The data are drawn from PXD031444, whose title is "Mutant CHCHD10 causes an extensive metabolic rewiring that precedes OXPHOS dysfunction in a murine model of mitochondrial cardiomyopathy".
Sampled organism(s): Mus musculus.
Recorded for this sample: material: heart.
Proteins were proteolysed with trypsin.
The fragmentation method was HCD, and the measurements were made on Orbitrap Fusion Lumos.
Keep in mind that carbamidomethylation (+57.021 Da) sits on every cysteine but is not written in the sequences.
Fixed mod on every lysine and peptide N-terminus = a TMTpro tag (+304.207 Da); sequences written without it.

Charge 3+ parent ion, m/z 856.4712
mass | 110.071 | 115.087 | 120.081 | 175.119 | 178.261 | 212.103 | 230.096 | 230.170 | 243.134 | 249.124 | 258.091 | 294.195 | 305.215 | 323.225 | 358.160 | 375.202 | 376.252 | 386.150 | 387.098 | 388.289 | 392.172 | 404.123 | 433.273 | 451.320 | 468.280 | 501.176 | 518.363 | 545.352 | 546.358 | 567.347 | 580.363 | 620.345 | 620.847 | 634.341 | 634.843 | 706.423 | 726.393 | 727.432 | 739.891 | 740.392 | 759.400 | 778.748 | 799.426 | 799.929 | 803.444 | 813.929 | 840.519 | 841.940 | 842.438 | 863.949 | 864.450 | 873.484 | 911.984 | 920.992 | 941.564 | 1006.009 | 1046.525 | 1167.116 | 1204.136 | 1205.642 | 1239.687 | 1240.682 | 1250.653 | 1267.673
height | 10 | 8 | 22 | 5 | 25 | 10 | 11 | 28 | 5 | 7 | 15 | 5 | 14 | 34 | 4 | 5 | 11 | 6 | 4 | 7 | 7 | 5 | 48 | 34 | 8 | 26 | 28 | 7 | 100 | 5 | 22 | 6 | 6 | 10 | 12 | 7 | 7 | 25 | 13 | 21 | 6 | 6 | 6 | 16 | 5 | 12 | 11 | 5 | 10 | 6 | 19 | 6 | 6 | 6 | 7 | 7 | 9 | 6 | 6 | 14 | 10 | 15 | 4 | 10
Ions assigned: 451.320 -> y1; 580.363 -> y2; 727.432 -> y3; 840.519 -> y4; 941.564 -> y5; 468.280 -> b1; 567.347 -> b2; 1267.673 -> b9; 634.341 -> b9²⁺; 739.891 -> b11²⁺; 863.949 -> b13²⁺; 706.423 -> b3-NH3; 1250.653 -> b9-NH3; 911.984 -> b14-NH3²⁺; 1239.687 -> a9; 212.103 -> internal PGG; 120.081 -> imm F; 305.215 -> tag ion; 634.843 -> b9²⁺+i; 740.392 -> b11²⁺+i; 864.450 -> b13²⁺+i; 1240.682 -> a9+i
Ranking: {"YVRPGGGFEPNFTLFEK via the M+1 peak": "probable, 90%"}
Mods: only the fixed ones
Molecular formula: C109[13C]14H182N24[15N]4O31
Monoisotopic mass: 2565.3877 Da
Backbone bonds with an ion: 9 of 16
Organism: Mus musculus
Measured neutral mass: 2566.392 Da (M+1 peak)
Residues whose order the peaks leave open: R3-E9, P10-N11